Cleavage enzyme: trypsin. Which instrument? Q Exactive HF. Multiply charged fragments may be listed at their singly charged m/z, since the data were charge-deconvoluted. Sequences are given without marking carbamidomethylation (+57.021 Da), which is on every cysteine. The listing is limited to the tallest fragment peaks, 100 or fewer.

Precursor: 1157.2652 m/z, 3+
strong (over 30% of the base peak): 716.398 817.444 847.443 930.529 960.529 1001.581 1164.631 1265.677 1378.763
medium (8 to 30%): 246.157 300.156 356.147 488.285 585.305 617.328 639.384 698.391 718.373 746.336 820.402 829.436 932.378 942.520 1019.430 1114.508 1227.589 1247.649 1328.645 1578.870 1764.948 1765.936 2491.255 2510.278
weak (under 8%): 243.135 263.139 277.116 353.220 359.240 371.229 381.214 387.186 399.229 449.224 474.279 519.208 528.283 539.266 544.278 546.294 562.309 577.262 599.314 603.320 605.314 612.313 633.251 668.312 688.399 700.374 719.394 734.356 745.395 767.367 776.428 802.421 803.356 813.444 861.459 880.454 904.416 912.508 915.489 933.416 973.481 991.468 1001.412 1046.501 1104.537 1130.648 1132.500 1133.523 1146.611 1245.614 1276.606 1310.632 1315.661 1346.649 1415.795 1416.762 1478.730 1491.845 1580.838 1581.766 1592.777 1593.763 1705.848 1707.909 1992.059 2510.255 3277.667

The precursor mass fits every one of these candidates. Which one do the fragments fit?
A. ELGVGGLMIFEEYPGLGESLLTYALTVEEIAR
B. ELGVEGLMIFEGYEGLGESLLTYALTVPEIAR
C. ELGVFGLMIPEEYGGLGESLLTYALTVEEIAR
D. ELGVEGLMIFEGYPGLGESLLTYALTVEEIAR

C. The number of matched b and y ions is 20 for A, 6 for B, 28 for C and 20 for D.

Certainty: 85%
Competing matches: ELGVFGLMIPEEYGGLGESLLTYALVTEEIAR, 10%
Peaks accounted for under the best match:
y2 246.157
y3 359.240
y4 488.285
y5 617.328
y7 817.444
y8 930.529
y9 1001.581
y10 1164.631
y11 1265.677
y12 1378.763
y13 1491.845
y14 1578.870
y15 1707.909
y16 1764.948
y19 1992.059
y23 2510.255
b2 243.135
b3 300.156
b4 399.229
b5 546.294
b6 603.320
b7 716.398
b8 847.443
b9 960.529
b12 1315.661
b13 1478.730
b15 1592.777
b16 1705.848
y5-H2O 599.314
y8-H2O 912.508
y10-H2O 1146.611
b4-H2O 381.214
b5-H2O 528.283
b6-H2O 585.305
b7-H2O 698.391
b8-H2O 829.436
b9-H2O 942.520
b31-H2O 3277.667
a4 371.229
int(PEE) 356.147
int(LGES) 387.186
int(FGLM) 449.224
int(PEEY) 519.208
int(PEEYGG) 633.251
y16 iso1 1765.936